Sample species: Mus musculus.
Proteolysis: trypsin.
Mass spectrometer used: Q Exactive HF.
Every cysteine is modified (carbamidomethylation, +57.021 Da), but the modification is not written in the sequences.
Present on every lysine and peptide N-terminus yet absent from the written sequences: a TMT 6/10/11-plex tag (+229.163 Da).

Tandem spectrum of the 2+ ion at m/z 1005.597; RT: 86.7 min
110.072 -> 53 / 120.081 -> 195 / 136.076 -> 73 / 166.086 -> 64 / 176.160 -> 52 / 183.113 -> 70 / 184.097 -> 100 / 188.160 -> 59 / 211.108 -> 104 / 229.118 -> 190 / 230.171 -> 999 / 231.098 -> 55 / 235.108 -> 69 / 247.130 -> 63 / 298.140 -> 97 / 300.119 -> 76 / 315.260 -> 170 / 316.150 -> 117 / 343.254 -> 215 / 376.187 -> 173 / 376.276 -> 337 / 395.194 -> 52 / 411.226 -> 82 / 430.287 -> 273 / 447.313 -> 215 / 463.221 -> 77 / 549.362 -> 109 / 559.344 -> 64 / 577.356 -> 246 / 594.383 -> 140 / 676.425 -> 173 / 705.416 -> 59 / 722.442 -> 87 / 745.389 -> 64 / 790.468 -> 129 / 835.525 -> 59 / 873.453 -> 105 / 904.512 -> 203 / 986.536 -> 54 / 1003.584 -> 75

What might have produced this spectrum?
ISFVNNVATLQFAK [near certain]

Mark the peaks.
120.08 -> imm(F); 230.17 -> cleaved tag; 235.11 -> internal SF; 315.26 -> a1; 343.25 -> b1; 376.28 -> y1; 430.29 -> b2; 447.31 -> y2; 549.36 -> a3; 559.34 -> b3-18; 577.36 -> b3; 594.38 -> y3; 676.43 -> b4; 705.42 -> y4-17; 722.44 -> y4; 790.47 -> b5; 835.53 -> y5; 904.51 -> b6; 1003.58 -> b7

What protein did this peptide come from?
Titin (Ttn, A2ASS6), residues 6547 to 6560.

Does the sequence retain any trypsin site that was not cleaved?
Zero.

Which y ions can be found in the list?
y1, y2, y3, y4 and y5.

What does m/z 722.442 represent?
Peak at m/z 722.442, assigned y4: the last 4 residues (QFAK), charge 1+.